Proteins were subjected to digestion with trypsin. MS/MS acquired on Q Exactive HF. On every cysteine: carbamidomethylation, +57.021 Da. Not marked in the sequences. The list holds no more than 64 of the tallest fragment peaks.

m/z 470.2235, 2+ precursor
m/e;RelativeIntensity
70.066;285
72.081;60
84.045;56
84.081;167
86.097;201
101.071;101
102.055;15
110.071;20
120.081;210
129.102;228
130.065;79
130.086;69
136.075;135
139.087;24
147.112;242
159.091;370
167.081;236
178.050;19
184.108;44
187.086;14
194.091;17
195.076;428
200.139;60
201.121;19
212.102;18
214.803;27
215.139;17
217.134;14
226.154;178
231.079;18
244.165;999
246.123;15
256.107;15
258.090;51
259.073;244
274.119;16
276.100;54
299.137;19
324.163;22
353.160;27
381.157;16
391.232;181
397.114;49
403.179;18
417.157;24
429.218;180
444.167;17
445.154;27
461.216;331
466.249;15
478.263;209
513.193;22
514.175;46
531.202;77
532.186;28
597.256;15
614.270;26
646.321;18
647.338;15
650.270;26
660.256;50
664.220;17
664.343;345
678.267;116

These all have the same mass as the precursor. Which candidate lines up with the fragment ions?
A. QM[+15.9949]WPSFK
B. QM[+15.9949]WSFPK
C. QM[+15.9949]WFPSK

B, namely QM[+15.9949]WSFPK. In terms of matched b and y ions, the counts are 4 for A, 6 for B and 4 for C.

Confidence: very strong
Fragment matches:
244.17: y2
159.09: Imm-W
664.34: y5
461.22: precursor-H2O^2
70.07: Imm-P
259.07: b2-NH3
147.11: y1
129.10: y1-H2O
120.08: Imm-F
478.26: y4
391.23: y3
226.15: y2-H2O
84.08: Imm-K-NH3
678.27: b5-H2O
101.07: a1
531.20: b4-H2O
130.09: y1-NH3
84.05: Imm-Q-NH3
276.10: b2
258.09: b2-H2O
532.19: b4-NH3
445.15: b3-NH3
324.16: y5-NH3^2
212.10: b2-CH4SO
444.17: b3-H2O
274.12: internal WS
246.12: internal WS-CO
256.11: internal WS-H2O